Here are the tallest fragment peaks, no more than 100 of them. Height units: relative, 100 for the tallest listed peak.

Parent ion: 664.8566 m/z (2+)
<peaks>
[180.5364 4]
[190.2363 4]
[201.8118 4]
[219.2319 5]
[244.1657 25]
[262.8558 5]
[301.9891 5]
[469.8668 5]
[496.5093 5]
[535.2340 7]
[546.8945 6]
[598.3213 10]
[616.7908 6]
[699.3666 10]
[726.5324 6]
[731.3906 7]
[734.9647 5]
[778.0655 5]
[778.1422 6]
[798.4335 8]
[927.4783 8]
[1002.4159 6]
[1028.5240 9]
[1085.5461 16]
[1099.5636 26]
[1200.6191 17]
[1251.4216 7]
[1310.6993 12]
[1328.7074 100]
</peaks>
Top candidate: KTATEVTPQEPK (99%)
Calculated monoisotopic mass: 1327.6983 Da
Precursor error: +0.2 ppm
Explained intensity: 70%
From protein: DNA-directed RNA polymerases I and III subunit RPAC2 (RPC19, P28000)
Position in protein: 9-20
Observed mass: 1327.699 Da
What each peak is:
precursor	1328.71
y10	1099.56
y2	244.17
y11	1200.62
b10	1085.55
y5	598.32
y6	699.37
y9	1028.52
y7	798.43
y8	927.48
b7	731.39

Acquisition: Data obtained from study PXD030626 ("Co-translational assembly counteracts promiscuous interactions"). The biological material was derived from Saccharomyces cerevisiae. The sample: material: affinity pull-down eluate. Protease: trypsin. Spectra were acquired on Orbitrap Fusion Lumos. Charge deconvolution was applied to those fragments whose charge was readable.